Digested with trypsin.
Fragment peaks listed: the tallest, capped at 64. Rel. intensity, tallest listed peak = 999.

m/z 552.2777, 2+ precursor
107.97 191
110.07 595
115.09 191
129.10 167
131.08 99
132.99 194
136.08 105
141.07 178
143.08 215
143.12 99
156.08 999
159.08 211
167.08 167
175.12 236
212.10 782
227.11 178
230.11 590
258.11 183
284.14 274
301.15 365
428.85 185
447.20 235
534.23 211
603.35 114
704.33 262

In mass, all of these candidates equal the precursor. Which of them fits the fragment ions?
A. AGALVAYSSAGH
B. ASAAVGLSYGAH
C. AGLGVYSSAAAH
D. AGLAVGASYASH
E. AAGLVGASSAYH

ASAAVGLSYGAH, option B. Matched b and y ions stand at 2 for A, 9 for B, 2 for C, 1 for D and 2 for E.

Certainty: 0.99
Explained peaks: y1 (156.08), y2 (227.11), y3 (284.14), y4 (447.20), y5 (534.23), y7 (704.33), b2 (159.08), b3 (230.11), b4 (301.15), b2-H2O (141.07), b3-H2O (212.10), a2 (131.08), internal AA-CO (115.09), internal AA (143.08), immonium H (110.07), immonium Y (136.08)